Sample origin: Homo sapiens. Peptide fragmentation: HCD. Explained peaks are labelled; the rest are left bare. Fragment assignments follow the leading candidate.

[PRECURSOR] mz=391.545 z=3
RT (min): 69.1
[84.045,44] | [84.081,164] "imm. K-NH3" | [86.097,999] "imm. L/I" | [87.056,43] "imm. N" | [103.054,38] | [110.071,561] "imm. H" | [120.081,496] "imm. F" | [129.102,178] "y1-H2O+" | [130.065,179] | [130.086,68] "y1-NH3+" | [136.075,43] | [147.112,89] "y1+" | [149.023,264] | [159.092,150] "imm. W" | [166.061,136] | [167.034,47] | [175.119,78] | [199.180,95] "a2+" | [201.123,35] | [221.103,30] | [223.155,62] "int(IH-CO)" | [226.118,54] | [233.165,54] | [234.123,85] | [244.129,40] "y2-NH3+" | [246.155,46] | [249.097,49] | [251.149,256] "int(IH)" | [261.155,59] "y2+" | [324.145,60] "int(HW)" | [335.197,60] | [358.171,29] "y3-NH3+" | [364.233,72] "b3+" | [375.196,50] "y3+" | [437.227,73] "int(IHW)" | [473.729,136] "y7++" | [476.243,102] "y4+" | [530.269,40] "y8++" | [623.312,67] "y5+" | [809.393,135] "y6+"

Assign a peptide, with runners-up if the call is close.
{"LIHWFTNNK": "very strong, 99%"}

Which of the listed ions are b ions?
b3.